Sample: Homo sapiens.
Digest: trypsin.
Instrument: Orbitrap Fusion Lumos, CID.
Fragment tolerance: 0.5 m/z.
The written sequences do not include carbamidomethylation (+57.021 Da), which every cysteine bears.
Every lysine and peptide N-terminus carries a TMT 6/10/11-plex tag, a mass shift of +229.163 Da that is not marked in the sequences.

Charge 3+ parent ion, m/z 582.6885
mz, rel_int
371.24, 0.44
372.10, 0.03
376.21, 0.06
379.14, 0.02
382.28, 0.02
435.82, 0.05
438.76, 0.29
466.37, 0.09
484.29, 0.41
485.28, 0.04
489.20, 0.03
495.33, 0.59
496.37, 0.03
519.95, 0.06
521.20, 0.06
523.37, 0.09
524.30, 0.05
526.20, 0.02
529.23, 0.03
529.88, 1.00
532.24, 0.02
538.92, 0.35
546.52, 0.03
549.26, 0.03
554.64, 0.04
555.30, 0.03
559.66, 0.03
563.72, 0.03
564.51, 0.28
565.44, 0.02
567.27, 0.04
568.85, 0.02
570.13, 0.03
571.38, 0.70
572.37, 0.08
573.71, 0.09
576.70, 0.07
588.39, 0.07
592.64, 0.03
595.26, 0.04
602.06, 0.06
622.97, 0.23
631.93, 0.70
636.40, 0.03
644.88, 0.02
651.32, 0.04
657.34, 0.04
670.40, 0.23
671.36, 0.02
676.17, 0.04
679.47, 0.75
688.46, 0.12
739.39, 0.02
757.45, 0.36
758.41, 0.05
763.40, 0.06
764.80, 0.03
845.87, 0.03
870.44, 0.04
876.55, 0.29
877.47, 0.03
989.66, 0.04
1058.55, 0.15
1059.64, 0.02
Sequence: FFAPALISVSLPVR
Assignment confidence: 0.99
Alternative assignments: none in contention
Precursor error: -0.3 ppm; Share of listed intensity explained: 82%; Bonds covered: 8 of 13; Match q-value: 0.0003; Taxon: Homo sapiens; Observed mass: 1745.044 Da; Residues the ladder does not order: F1-A3, P4-A5, P12-R14
Peaks accounted for: y3 371.24, y4 484.29, y5 571.38, y6 670.40, y7 757.45, y8 870.44, y8^2 435.82, b3 595.26, b5 763.40, b6 876.55, b6^2 438.76, b7 989.66, b7^2 495.33, b8^2 538.92, b9^2 588.39, b10^2 631.93, b11^2 688.46, y4-18 466.37, b8-18 1058.55, b8-18^2 529.88, b10-18^2 622.97, b11-18^2 679.47, y3 M+1 372.10, y4 M+1 485.28, y5 M+1 572.37, y6 M+1 671.36, y7 M+1 758.41, b6 M+1 877.47, b8-18 M+1 1059.64